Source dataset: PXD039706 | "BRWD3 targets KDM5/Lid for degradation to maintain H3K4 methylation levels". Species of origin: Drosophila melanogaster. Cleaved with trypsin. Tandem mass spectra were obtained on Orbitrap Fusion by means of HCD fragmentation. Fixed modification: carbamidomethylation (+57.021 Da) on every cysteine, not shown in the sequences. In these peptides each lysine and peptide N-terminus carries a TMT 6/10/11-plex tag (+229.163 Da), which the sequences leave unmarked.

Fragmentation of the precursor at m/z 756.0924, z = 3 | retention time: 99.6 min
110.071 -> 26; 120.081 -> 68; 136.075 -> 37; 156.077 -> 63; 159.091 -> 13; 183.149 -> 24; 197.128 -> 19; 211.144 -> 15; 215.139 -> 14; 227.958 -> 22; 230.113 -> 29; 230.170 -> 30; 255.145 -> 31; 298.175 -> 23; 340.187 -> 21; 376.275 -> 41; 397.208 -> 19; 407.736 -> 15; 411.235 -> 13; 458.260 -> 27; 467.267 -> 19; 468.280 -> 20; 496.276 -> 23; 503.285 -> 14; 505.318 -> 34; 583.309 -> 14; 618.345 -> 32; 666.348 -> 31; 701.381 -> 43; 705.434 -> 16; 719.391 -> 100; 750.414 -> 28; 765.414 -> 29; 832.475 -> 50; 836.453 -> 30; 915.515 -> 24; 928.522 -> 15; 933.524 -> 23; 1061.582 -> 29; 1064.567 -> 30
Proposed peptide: TTWTLTQVLGVSPLEGVVH
Estimated probability: 99%
Next best: nothing close
Modified residues: only the fixed ones; Elemental formula: C101[13C]4H169N24[15N]O30; Theoretical neutral mass: 2265.2572 Da; Intensity explained: 60%; Cleavages seen: 9 of 18; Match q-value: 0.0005; Protein: Anillin (scra, Q9V4P1); Taxon: Drosophila melanogaster; Precursor neutral mass: 2265.255 Da; Order not shown by the fragments: T1-W3, V8-S12, P13-E15, G16-V17
Fragment annotation: b4+ at 719.391 | y1+ at 156.077 | b5+ at 832.475 | b4-H2O+ at 701.381 | b3+ at 618.345 | y2+ at 255.145 | whole tag at 230.170 | int TQ at 230.113 | b7+ at 1061.582 | y7+ at 750.414 | imm H at 110.071 | b6-H2O+ at 915.515 | int PL-CO at 183.149 | int SPL at 298.175 | b6+ at 933.524 | int PLEGV at 496.276 | int PLE at 340.187 | int PLEG at 397.208 | int TL-H2O at 197.128 | int PL at 211.144 | int TL at 215.139 | imm W at 159.091 | y4+ at 411.235